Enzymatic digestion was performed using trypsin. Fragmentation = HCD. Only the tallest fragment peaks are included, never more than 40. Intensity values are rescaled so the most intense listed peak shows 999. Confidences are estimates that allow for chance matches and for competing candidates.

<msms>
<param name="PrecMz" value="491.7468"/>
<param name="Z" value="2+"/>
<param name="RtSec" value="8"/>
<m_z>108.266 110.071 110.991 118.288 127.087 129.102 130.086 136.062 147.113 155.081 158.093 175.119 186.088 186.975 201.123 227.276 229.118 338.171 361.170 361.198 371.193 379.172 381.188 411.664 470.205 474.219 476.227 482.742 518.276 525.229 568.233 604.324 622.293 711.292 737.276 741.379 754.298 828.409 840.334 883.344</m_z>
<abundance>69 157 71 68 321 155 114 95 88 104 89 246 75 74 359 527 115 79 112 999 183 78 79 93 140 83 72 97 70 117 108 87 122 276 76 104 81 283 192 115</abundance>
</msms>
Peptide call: GPSHKDWR
Conf.: confident
Could also be: nothing close
Modifications: none; Monoisotopic mass: 981.4781 Da; Mass error: +1.0 ppm; Matched intensity: 47%; Bonds covered: 6 of 7; Peptide ends: one end was not made by the enzyme
Fragment ions:
mz,ion
110.071,imm. H
127.087,a2
155.081,b2
158.093,y1-NH3
175.119,y1
361.198,y2
371.193,y5++
379.172,b4
381.188,internal-HKD
476.227,y3
482.742,precursor-H2O++
604.324,y4
622.293,b6
741.379,y5
828.409,y6